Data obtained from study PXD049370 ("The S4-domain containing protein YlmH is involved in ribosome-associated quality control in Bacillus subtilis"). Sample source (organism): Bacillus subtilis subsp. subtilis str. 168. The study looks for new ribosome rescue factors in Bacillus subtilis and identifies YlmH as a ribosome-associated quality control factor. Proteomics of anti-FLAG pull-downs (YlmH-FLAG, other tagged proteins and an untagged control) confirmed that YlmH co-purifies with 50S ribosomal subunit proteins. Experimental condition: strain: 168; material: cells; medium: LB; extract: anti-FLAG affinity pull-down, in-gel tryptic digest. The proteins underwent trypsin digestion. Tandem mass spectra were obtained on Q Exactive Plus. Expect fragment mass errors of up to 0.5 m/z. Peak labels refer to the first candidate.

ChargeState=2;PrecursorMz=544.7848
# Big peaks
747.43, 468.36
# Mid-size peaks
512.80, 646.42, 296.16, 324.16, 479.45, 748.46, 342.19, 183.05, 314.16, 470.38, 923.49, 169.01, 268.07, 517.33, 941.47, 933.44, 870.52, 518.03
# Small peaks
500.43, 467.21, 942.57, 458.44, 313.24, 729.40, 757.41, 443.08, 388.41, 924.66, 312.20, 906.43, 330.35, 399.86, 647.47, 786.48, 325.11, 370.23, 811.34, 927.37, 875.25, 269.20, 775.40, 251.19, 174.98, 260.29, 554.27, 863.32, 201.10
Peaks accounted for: 314.16 a2; 324.16 b2-H2O; 342.19 b2; 388.41 y3; 467.21 y7^2; 517.33 y4; 554.27 b4-H2O; 646.42 y5; 647.47 y5+i; 729.40 y6-H2O; 747.43 y6; 748.46 y6+i; 933.44 y7
Assignment: (+42.01)-IWTEEQIK
ID confidence: 0.75